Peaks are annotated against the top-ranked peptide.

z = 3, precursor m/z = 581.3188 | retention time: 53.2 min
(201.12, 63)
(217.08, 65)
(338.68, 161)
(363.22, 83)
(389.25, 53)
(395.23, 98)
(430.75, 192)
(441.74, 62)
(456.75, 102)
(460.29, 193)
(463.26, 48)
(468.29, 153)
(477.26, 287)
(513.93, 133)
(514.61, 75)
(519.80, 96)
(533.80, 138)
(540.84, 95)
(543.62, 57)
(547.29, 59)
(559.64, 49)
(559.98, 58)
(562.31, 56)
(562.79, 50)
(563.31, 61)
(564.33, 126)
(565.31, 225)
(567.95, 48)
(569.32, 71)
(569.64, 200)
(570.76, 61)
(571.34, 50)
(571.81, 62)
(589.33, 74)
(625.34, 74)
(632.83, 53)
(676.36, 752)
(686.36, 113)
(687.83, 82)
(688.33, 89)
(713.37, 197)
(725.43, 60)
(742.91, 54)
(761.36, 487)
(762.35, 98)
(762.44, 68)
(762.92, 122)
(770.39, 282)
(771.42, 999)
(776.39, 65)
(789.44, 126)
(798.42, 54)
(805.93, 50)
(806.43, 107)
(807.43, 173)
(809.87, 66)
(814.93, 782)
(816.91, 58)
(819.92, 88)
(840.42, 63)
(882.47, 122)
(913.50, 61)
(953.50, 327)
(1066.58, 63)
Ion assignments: 771.42: y14^2+; 814.93: y15^2+; 676.36: y6; 953.50: b9; 477.26: b9^2+; 460.29: y4; 430.75: y8^2+; 338.68: y6^2+; 533.80: b10^2+; 789.44: y7; 882.47: b8; 686.36: y12^2+; 806.43: y15-NH3^2+; 395.23: y7^2+; 514.61: y14^3+; 589.33: y5; 217.08: internal SE; 1066.58: b10; 201.12: b2; 441.74: b8^2+; 543.62: y15^3+; 742.91: y13^2+; 798.42: b15^2+; 632.83: b12-H2O^2+; 389.25: y3; 805.93: y15-H2O^2+
Ranking:
#1 LSGIRPEEALSEANKK (prob. 99%)
Mods: none; Matched intensity: 56%; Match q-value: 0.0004; Residues whose order the peaks leave open: R5-E8, N14-K15

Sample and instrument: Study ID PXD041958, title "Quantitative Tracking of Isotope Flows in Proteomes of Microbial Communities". Conditions of this sample: organism: acid mine drainage microbial community; material: biofilm; time: time point 0; setting: laboratory bioreactor, 40 °C, aerobic. Proteins were subjected to digestion with trypsin. Fragmentation by CID; spectra measured on LTQ Orbitrap Velos.